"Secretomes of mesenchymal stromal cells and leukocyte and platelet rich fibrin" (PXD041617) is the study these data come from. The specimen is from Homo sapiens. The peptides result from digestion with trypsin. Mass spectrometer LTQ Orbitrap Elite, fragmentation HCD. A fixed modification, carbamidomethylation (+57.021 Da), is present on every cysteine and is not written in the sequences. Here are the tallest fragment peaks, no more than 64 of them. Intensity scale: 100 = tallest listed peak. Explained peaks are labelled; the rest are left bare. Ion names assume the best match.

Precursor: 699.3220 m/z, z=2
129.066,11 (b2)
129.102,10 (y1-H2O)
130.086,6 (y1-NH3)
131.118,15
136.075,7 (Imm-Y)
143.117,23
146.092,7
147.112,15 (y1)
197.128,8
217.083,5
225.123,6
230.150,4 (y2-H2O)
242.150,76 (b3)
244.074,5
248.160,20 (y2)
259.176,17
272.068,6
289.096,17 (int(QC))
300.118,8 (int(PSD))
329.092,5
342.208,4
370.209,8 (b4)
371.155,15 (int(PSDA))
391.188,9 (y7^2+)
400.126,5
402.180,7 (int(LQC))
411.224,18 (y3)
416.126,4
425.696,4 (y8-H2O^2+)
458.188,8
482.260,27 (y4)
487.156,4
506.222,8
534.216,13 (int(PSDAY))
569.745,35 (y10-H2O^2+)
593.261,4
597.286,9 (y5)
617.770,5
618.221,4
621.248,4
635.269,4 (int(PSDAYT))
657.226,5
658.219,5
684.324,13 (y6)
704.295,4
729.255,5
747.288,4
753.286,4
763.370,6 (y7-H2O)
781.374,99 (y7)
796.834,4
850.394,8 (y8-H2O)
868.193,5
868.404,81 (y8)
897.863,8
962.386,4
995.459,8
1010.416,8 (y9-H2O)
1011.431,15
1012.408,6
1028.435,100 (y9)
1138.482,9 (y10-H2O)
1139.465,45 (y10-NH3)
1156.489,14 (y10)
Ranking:
1) GALQCSPSDAYTK	high, 99%
PTMs: only the fixed ones
Molecular formula: C58H92N16O22S
Monoisotopic mass: 1396.6293 Da
Mass error: +0.1 ppm
Backbone bonds with an ion: 11 of 12
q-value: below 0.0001
Taxon: Homo sapiens
Observed mass: 1396.629 Da
Residues whose order the peaks leave open: G1-A2